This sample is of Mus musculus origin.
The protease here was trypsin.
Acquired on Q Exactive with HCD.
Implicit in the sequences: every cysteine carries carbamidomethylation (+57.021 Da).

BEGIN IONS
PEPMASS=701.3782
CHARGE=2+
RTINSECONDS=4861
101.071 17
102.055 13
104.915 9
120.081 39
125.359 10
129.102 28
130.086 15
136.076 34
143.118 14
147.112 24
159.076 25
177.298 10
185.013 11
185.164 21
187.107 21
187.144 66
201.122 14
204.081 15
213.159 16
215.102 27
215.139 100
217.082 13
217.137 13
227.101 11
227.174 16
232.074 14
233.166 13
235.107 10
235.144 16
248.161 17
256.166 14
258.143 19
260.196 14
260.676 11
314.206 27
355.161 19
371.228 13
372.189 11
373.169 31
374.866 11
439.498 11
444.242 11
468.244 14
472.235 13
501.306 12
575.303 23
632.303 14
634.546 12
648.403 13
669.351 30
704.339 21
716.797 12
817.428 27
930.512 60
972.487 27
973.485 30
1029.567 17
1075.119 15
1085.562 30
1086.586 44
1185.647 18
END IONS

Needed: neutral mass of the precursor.
1400.742 Da. Working: subtract the proton mass 1.00728 from the m/z, then multiply by 2.

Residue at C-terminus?
Lysine, i.e. K.

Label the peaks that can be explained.
y8 = 930.512, y10 = 1086.586, b4 = 373.169, y1-H2O = 129.102, y7 = 817.428, b2 = 215.102, y1 = 147.112, y5 = 575.303, y6 = 704.339, a2 = 187.107, internal TGV = 258.143, b4-H2O = 355.161, y9 = 1029.567, y1-NH3 = 130.086, y2 = 260.196, immonium E = 102.055, b5 = 472.235, y3-H2O = 371.228, a5 = 444.242

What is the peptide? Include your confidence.
#1 VDTGVILEEGELK (prob. 99%)

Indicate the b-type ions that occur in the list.
b2, b4 and b5.

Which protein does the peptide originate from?
Cleavage and polyadenylation specificity factor subunit 2 (Cpsf2, O35218), residues 642 to 654.

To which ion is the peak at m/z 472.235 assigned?
The ion at m/z 472.235 is b5, corresponding to the first 5 residues (VDTGV), charge 1+.